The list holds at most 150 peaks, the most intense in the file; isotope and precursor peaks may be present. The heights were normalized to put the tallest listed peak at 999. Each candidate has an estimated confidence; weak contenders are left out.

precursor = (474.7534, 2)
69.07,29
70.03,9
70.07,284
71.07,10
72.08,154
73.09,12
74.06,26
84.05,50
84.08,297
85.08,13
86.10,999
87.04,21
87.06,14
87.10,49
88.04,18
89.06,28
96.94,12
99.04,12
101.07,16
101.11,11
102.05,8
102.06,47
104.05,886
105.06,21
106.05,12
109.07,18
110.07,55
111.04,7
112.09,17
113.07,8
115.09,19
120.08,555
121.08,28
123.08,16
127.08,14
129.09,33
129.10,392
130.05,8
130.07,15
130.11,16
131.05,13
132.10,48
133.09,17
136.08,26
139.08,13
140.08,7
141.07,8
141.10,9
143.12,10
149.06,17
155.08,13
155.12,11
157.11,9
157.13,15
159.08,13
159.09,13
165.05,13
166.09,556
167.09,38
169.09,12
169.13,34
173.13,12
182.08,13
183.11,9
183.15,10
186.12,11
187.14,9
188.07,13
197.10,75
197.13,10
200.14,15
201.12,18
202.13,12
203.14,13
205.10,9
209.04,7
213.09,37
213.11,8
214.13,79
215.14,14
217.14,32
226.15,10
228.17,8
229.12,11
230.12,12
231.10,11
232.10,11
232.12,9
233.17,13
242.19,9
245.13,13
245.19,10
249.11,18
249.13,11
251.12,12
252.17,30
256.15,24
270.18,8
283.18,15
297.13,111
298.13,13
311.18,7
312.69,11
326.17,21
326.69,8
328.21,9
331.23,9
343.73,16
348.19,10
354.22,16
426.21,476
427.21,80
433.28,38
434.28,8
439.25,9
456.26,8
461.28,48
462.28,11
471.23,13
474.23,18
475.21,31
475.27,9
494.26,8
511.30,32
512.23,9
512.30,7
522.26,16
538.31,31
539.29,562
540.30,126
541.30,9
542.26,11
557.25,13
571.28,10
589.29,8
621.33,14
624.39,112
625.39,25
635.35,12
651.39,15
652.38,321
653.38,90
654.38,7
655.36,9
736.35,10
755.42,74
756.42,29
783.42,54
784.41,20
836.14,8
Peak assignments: 166.09 [y1]; 297.13 [y2]; 214.13 [b2]; 426.21 [b4]; 539.29 [b5]; 652.38 [b6]; 326.69 [b6^2]; 783.42 [b7]; 197.10 [b2-NH3]; 205.10 [b4-NH3^2]; 522.26 [b5-NH3]; 635.35 [b6-NH3]; 511.30 [a5]; 624.39 [a6]; 755.42 [a7]; 201.12 [internal DI-CO]; 213.09 [internal PD]; 217.14 [internal IM-CO]; 229.12 [internal DI]; 245.13 [internal IM]; 326.17 [internal PDI]; 70.07 [imm P]; 86.10 [imm L/I]; 88.04 [imm D]; 104.05 [imm M]; 112.09 [imm R-NH3]; 120.08 [imm F]; 71.07 [imm P+i]; 87.10 [imm L/I+i]; 105.06 [imm M+i]; 121.08 [imm F+i]; 167.09 [y1+i]; 298.13 [y2+i]; 427.21 [b4+i]; 540.30 [b5+i]; 625.39 [a6+i]; 653.38 [b6+i]; 654.38 [b6+2i]; 756.42 [a7+i]
Putative IDs:
1. GRPDIIMF | 99%
Chemical formula: C43H69N11O11S
Calculated mass: 947.4899 Da
Precursor mass error: +2.5 ppm
Intensity explained: 70%
Bonds covered: 5 of 7
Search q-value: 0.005
Taxon: Nitrospira moscoviensis
Neutral mass: 947.492 Da
Stretches of unproven order: G1-R2, P3-D4

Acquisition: Derived from Nitrospira moscoviensis. Conditions of this sample: strain: M-1; genome: NZ_CP011801.1; material: cells; medium: NOB mineral salts medium with nitrite; setting: membrane bioreactor, steady state; extract: membrane protein fraction (DDM solubilised). The protease used was chymotrypsin. For these measurements the instrument was Q Exactive.